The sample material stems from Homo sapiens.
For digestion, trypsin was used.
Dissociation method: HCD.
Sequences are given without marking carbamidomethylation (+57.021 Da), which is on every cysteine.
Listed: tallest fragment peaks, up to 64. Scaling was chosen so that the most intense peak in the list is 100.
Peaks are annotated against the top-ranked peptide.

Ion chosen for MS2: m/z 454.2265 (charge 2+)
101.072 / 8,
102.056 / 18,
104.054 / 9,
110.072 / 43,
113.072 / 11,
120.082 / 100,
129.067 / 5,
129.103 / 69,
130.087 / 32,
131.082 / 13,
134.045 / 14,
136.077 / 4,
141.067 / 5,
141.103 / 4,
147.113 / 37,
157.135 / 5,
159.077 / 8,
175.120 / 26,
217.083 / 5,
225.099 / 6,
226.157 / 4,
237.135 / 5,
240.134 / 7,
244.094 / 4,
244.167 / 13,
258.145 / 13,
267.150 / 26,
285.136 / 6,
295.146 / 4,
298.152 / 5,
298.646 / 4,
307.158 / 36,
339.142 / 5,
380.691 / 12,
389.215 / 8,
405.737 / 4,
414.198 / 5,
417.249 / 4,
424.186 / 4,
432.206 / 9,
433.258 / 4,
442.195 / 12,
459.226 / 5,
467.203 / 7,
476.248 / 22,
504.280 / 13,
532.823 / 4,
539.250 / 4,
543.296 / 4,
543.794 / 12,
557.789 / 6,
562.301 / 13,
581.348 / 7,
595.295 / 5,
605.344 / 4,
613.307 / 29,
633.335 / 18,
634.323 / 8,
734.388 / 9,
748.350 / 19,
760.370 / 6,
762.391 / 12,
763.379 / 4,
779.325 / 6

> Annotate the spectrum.
147.113: y1 +K, 389.215: y3 +NQ, 476.248: y4 +S, 613.307: y5 +H, 307.158: y5++, 760.370: y6 +F, 380.691: y6++, 295.146: b2 +FF, 432.206: b3 +H, 129.103: y1-H2O, 130.087: y1-NH3, 258.145: y2-NH3, 459.226: y4-NH3, 595.295: y5-H2O, 298.152: y5-H2O++, 298.646: y5-NH3++, 414.198: b3-H2O, 267.150: a2, 225.099: internal HS, 285.136: internal FH, 339.142: internal HSN, 467.203: internal HSNQ, 101.072: imm(Q), 110.072: imm(H), 120.082: imm(F)

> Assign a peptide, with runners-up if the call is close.
* FFHSNQK | 98%

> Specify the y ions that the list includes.
y1, y3, y4, y5 and y6.